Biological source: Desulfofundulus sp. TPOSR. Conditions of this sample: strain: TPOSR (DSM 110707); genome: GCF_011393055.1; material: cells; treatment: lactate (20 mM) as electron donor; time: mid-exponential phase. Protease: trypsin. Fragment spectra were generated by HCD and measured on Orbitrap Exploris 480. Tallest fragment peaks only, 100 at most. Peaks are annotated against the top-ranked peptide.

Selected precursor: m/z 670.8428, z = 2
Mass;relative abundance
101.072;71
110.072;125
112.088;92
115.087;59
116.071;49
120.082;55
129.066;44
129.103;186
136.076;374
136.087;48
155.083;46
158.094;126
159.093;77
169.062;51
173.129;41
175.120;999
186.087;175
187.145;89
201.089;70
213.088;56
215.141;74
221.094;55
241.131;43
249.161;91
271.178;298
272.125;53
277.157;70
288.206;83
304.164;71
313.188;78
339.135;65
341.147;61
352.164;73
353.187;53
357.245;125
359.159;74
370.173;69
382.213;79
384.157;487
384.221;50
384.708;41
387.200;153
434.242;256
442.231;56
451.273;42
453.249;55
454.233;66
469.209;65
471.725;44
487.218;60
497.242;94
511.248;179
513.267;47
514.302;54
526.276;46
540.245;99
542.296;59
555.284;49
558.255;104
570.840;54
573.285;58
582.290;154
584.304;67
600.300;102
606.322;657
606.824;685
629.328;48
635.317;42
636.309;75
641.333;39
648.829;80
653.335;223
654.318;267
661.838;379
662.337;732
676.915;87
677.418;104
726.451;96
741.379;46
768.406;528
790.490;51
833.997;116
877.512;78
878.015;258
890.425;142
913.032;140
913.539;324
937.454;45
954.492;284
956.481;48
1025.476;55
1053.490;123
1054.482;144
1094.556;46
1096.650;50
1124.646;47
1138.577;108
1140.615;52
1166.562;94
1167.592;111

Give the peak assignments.
y1 +R: 175.120
y2 +I: 288.206
y3 +Y: 451.273
y6 +PGY: 768.406
y6++: 384.708
y7 +W: 954.492
y9++ +TR: 606.322
b3 +ETR: 387.200
b4 +W: 573.285
b7 +PGY: 890.425
b8 +Y: 1053.490
b9 +I: 1166.562
y1-NH3: 158.094
y2-NH3: 271.178
y3-NH3: 434.242
y5-NH3: 654.318
y7-NH3: 937.454
b2-H2O: 213.088
b3-NH3: 370.173
a9: 1138.577
prec-H2O++: 661.838
prec-NH3++: 662.337
internal PG: 155.083
internal GY: 221.094
internal YI-CO: 249.161
internal YI: 277.157
internal GYY: 384.157
internal GYYI: 497.242
R-NH3 immonium: 112.088
Y immonium: 136.076
W immonium: 159.093
y9++ M+1: 606.824

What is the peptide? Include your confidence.
ETRWPGYYIR
Posterior probability: 99%
Other candidates: none

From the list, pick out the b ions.
b3, b4, b7, b8 and b9.

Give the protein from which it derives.
Adenylyl-sulfate reductase subunit alpha (aprA, A0A6N7ITY8, Desulfofundulus thermobenzoicus), residues 581 to 590 (other genes whose proteins hold it: 1).

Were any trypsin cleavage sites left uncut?
The count is 1, after R3.